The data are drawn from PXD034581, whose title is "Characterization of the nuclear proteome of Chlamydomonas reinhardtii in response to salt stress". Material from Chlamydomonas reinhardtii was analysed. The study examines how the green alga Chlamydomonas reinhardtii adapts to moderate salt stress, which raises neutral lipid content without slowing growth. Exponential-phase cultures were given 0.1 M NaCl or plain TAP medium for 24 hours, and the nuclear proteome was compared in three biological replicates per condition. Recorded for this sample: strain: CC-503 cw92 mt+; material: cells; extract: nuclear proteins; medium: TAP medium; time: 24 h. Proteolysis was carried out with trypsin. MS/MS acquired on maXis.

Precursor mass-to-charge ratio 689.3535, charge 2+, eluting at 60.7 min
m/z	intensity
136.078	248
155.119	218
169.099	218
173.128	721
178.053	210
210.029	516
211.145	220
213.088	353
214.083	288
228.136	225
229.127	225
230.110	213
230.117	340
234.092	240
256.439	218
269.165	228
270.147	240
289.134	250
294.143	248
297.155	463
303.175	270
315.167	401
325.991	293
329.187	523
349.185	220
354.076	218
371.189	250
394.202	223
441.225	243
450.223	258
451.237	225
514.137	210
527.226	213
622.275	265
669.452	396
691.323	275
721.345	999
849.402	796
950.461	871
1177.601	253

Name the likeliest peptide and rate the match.
1. VTNLTQVMNAMR [almost certain]

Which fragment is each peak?
y6 721.345
y8 950.461
y7 849.402
a2 173.128
b3-H2O 297.155
b3 315.167
y5 622.275
y10 1177.601
y2-NH3 289.134